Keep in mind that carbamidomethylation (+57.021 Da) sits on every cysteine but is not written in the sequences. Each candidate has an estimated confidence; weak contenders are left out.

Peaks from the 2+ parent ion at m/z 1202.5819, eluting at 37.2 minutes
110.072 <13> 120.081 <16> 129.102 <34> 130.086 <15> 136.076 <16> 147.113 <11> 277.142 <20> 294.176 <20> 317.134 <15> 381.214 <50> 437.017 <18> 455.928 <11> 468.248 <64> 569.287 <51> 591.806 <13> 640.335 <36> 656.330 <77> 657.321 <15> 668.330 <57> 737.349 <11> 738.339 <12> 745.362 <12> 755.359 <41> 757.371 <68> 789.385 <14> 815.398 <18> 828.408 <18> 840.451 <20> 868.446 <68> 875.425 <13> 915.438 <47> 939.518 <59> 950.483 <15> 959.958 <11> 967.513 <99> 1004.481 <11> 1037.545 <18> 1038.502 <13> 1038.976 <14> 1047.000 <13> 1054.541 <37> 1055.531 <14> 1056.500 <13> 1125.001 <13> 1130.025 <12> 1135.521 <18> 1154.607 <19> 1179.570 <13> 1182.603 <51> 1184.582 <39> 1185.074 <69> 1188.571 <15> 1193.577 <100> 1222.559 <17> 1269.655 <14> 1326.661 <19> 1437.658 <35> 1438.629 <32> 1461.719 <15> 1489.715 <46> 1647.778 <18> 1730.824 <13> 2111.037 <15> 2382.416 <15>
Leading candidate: RHGSMVSLVSGASGYSATSTSSFK
Match confidence: firm
Molecular formula: C101H162N30O36S
Calculated mass: 2403.1489 Da
Precursor mass error: +0.2 ppm
Cleavages seen: 17 of 23
Protein's organism: Homo sapiens
Order taken from the database: R1-V6, G11-A12
Annotated peaks: 147.113 y1 | 294.176 y2 | 381.214 y3 | 468.248 y4 | 569.287 y5 | 656.330 y6 | 757.371 y7 | 828.408 y8 | 915.438 y9 | 1135.521 y11 | 1222.559 y12 | 1437.658 y15 | 668.330 b6 | 755.359 b7 | 868.446 b8 | 967.513 b9 | 1054.541 b10 | 1182.603 b12 | 591.806 b12 2+ | 1269.655 b13 | 1326.661 b14 | 1489.715 b15 | 745.362 b15 2+ | 1647.778 b17 | 129.102 y1-H2O | 130.086 y1-NH3 | 277.142 b2-NH3 | 737.349 b7-H2O | 738.339 b7-NH3 | 950.483 b9-NH3 | 815.398 b17-H2O 2+ | 1730.824 b18-H2O | 959.958 b20-H2O 2+ | 1047.000 b22-H2O 2+ | 640.335 a6 | 840.451 a8 | 939.518 a9 | 1154.607 a12 | 1461.719 a15 | 1193.577 prec-H2O 2+ | 110.072 Imm-H | 120.081 Imm-F | 136.076 Imm-Y

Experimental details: Organism of origin: Homo sapiens. Proteins were cut into peptides with trypsin. Fragmented using HCD.